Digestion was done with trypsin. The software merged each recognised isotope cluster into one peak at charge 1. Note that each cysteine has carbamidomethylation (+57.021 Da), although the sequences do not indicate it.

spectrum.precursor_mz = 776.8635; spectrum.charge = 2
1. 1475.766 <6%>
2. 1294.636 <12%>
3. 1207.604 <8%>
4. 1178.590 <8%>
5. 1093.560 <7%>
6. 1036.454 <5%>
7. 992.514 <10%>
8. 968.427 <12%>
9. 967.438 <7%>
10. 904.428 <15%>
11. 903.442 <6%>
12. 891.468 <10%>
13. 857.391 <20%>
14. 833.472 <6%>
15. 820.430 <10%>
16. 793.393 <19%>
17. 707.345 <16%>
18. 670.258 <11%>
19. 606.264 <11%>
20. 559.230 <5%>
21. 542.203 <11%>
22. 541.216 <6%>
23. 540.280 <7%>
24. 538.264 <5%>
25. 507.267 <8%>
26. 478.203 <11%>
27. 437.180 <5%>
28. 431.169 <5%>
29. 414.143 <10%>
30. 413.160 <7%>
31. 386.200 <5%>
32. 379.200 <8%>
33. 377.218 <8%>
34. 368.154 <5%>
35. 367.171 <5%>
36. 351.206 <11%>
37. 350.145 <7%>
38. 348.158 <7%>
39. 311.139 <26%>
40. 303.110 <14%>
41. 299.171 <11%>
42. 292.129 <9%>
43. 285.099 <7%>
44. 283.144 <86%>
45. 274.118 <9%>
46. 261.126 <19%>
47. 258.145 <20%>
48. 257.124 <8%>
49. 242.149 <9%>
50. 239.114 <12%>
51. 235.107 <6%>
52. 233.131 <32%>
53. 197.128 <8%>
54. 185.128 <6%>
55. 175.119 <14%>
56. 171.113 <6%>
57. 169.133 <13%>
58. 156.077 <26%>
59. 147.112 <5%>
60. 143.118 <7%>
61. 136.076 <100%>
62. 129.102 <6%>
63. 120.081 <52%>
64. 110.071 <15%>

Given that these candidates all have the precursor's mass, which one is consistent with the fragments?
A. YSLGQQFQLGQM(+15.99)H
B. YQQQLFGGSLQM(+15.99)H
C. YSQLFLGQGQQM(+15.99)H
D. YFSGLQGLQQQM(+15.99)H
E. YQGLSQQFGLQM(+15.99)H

Choice D (YFSGLQGLQQQM(+15.99)H). Tally of matched b and y ions: 3 for A, 4 for B, 4 for C, 6 for D and 4 for E.

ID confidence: very high, 99%
Annotation: {"Imm-H": 110.071, "Imm-F": 120.081, "Imm-Y": 136.076, "internal GL-CO": 143.118, "y1": 156.077, "internal GL": 171.113, "internal FS": 235.107, "y2-CH4SO": 239.114, "internal LQ": 242.149, "internal QQ": 257.124, "internal SGL": 258.145, "internal FSG-H2O": 274.118, "a2": 283.144, "y2-H2O": 285.099, "internal FSG": 292.129, "internal GLQ": 299.171, "y2": 303.110, "b2": 311.139, "y3-CH4SO": 367.171, "internal SGLQ": 386.200, "y3-H2O": 413.160, "y3-NH3": 414.143, "y3": 431.169, "b4-H2O": 437.180, "y4-H2O": 541.216, "y4-NH3": 542.203, "y4": 559.230, "y5-NH3": 670.258, "y7-CH4SO": 793.393, "y7": 857.391, "y8-NH3": 968.427, "y11-CH4SO": 1178.590}